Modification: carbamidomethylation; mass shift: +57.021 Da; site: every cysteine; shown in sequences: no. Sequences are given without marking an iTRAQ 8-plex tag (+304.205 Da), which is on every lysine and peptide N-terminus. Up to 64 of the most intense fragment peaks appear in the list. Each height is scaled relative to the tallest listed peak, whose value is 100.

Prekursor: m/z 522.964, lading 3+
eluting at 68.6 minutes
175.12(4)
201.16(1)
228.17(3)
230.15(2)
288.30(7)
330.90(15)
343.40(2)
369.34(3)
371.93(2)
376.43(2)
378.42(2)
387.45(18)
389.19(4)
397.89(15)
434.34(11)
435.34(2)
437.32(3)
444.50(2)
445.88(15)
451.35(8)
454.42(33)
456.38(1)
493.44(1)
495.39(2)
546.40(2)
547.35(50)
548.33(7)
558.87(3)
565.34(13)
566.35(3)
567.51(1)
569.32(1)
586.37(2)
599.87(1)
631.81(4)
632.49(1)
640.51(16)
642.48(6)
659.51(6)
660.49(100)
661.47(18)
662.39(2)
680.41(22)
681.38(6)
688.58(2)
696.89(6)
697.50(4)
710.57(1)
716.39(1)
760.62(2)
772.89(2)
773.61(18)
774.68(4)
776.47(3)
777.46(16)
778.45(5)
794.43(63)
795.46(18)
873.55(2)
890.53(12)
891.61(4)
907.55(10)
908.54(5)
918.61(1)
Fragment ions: y1 at 175.12, y2 at 288.30, b3(2+) at 330.90, b4(2+) at 387.45, y6(2+) at 397.89, b1 at 434.34, b1 isotope at 435.34, y3 at 451.35, y7(2+) at 454.42, b2 or y4-18 at 547.35, y4 at 565.34, y4 isotope at 566.35, b8(2+) at 640.51, b3-18 at 642.48, b3 at 660.49, b3 isotope at 661.47, y5 at 680.41, y5 isotope at 681.38, b9(2+) at 696.89, b4 at 773.61, b4 isotope at 774.68, y6-18 at 776.47, y6-17 at 777.46, y6-17 isotope at 778.45, y6 at 794.43, y6 isotope at 795.46, y7-17 at 890.53, y7-17 isotope at 891.61, y7 at 907.55, y7 isotope at 908.54
Candidate: ELLLNDNYLR
Confidence: 99%
Molecular formula: C63[13C]7H115N18[15N]O21 | Monoisotopic mass: 1565.8720 Da | Intensity explained: 85% | Bonds covered: 8 of 9 | Protein: poly(A)-specific ribonuclease (Cnot6l, A0A8I6AL98) | Residues: 119-128 | Measured neutral mass: 1565.870 Da

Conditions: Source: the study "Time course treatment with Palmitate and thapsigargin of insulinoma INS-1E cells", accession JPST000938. Organism: Rattus rattus. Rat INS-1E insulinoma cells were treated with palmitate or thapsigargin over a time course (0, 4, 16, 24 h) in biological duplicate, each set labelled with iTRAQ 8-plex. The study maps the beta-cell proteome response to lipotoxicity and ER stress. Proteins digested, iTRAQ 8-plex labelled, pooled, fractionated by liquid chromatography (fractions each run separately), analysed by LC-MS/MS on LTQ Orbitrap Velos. Recorded for this sample: material: INS-1E insulinoma cells; strain: INS-1E. Enzyme: trypsin. The measurements used LTQ Orbitrap Velos as the mass spectrometer and CID for fragmentation. MS2 resolution: low (0.5 m/z tolerance).